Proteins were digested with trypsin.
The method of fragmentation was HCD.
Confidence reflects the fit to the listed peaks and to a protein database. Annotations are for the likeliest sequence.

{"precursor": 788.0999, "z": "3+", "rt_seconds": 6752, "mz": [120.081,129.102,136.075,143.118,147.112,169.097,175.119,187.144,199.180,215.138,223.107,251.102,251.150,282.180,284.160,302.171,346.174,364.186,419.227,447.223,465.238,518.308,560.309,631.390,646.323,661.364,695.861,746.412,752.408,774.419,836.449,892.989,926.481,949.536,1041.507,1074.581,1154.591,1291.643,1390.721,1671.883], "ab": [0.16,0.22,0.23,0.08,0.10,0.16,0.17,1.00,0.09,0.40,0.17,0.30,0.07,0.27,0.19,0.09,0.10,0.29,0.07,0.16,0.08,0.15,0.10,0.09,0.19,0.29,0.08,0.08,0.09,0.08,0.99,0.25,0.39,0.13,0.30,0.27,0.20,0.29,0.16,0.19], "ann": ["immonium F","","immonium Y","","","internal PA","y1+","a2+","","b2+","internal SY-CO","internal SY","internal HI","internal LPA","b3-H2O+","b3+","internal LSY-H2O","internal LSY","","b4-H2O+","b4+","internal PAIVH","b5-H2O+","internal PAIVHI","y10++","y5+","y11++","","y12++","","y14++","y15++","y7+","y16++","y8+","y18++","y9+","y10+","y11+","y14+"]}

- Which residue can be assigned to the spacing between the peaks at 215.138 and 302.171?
  A residue mass of 87.032, that of serine (S), matches the observed gap of 87.033.

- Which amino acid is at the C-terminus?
  Arginine (R).

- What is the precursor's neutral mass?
  Mass (neutral) 2361.278 Da, computed as (m/z − 1.00728) × 3.

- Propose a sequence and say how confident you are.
  TLSYLLPAIVHIN(+0.98)HQPFLER
How sure: confident
Runners-up: none in contention

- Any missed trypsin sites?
  There are none.

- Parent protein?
  Probable ATP-dependent RNA helicase DDX5 (DDX5, P17844), residues 145 to 164.

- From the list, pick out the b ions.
  b2, b3 and b4.

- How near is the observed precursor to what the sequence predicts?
  Against the calculated m/z of 788.1021, the error is -2.8 ppm.